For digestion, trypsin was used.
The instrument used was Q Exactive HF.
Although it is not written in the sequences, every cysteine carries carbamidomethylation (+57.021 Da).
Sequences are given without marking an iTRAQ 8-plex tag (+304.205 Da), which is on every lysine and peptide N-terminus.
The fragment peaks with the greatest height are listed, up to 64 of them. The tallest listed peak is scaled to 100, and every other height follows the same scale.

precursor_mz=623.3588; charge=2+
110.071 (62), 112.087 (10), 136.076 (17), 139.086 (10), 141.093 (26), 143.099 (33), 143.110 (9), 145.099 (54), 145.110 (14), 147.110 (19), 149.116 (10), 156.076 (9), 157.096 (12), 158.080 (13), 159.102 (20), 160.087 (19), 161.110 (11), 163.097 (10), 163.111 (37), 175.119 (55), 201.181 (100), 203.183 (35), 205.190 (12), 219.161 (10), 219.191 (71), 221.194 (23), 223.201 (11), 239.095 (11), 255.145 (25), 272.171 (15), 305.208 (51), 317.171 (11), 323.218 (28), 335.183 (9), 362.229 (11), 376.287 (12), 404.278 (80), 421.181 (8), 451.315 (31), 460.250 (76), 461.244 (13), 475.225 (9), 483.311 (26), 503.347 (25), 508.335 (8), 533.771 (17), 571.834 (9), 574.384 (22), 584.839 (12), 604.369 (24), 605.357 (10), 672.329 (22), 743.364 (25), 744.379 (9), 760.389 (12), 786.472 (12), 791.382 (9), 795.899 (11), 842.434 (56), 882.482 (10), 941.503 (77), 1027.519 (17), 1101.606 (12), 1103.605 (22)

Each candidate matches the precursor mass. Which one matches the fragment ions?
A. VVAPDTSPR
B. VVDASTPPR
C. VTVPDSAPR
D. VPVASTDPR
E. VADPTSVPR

Option A. The matched b and y ions number 10 for A, 6 for B, 4 for C, 4 for D and 4 for E.

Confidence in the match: secure, 99%
Peak identities: 404.278 is b1, 460.250 is y4, 842.434 is y8, 175.119 is y1, 255.145 is y2-NH3, 743.364 is y7, 503.347 is b2, 672.329 is y6, 574.384 is b3, 272.171 is y2, 376.287 is a1, 786.472 is b5, 112.087 is Imm-R-NH3